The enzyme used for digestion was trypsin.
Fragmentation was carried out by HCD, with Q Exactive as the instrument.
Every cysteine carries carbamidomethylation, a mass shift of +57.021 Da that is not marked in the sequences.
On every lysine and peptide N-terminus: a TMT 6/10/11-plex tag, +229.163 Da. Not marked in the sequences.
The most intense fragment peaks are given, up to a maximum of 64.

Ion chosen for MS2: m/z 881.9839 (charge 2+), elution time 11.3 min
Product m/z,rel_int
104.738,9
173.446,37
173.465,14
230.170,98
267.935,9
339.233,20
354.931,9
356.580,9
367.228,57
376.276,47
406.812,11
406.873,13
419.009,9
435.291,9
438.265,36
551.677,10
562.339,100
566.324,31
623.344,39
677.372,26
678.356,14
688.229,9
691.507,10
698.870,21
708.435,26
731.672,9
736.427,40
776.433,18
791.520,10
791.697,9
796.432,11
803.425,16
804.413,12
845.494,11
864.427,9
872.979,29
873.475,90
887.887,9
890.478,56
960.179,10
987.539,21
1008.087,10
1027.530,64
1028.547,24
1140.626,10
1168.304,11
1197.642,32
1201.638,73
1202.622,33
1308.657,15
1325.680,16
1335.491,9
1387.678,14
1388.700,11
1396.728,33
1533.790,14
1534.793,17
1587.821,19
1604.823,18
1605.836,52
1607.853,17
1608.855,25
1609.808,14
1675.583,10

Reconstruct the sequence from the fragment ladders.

Converting the precursor at m/z 881.9839 (2+) to neutral mass gives 1761.953 Da.

Reading from the C-terminal end, the y series starts at water plus a proton (19.018):
y1 376.276: +357.258 = K(+229.16)
y ion 562.339: +186.063 = possibly W, or A + D, or E + G
y ion 677.372: +115.033 = D
y ion 776.433: +99.061 = V
y ion 890.478: +114.045 = N
y ion 1027.530: +137.052 = H
y ion 1140.626: +113.096 = L/I
y ion 1197.642: +57.016 = G
y ion 1396.728: +199.086 = possibly A + Q
From the last y ion to the whole peptide (MH+): 366.23 = H with the terminal +229.16

The b series is read from the N-terminus and starts from a proton (1.007):
b1 367.228: +366.221 = H with the terminal +229.16
b2 438.265: +71.037 = A
b3 566.324: +128.059 = Q
b4 623.344: +57.020 = G
b5 736.427: +113.083 = L/I
b6 873.475: +137.048 = H
b ion 1387.678: +514.203 = a gap, not read here
From the last b ion to the whole peptide (MH+ - H2O): 357.27 = K(+229.16)

Together the steps give HAQGLHNVD(186.063 Da)K, with each open stretch written as its mass. Each L may be isoleucine.

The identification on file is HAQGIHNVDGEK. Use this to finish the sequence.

GE accounts for the 186.063 gap (calc. 186.064).
Its calculated mass is 1761.953 Da, and the precursor gives 1761.953.

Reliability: 0.99
Matched peaks:
y1: 376.276
y3: 562.339
y4: 677.372
y5: 776.433
y6: 890.478
y7: 1027.530
y8: 1140.626
y9: 1197.642
y10: 1325.680
y11: 1396.728
y11++: 698.870
b1: 367.228
b2: 438.265
b3: 566.324
b4: 623.344
b5: 736.427
b6: 873.475
b7: 987.539
b9: 1201.638
b11: 1387.678
y10-NH3: 1308.657
a1: 339.233
a5: 708.435
a6: 845.494
precursor-H2O++: 872.979
tag ion: 230.170